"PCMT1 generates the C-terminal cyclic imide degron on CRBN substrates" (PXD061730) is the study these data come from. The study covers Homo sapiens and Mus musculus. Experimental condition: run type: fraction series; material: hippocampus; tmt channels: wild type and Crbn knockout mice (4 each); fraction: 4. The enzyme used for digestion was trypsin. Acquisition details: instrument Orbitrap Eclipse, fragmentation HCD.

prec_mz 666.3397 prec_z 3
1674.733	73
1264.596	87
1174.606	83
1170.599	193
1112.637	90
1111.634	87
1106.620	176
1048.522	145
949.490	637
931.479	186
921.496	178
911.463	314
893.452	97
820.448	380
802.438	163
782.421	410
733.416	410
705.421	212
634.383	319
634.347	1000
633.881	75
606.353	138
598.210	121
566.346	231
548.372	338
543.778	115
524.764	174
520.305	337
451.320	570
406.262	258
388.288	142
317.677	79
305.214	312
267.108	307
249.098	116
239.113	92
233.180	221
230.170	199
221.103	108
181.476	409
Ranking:
- [TMTpro]-TNNVSEHEDTDK[TMTpro]: confident
Modifications: a TMTpro tag on the N-terminus and a TMTpro tag on K12 | Calculated mass: 1995.9995 Da | Error: -1.1 ppm | Backbone bonds with an ion: 10 of 11 | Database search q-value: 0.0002 | Measured neutral mass: 1995.997 Da | Residues whose order the peaks leave open: D9-T10
Fragment assignments:
239.113: internal-EH-CO
249.098: internal-EH-H2O
267.108: internal-EH
305.214: cleaved tag
406.262: b1
451.320: y1
520.305: b2
524.764: y6²⁺
543.778: b7²⁺
566.346: y2
606.353: a3
634.347: b3
705.421: a4
733.416: b4
782.421: y4
802.438: b5-H2O
820.448: b5
893.452: y5-H2O
911.463: y5
921.496: a6
931.479: b6-H2O
949.490: b6
1048.522: y6
1264.596: y8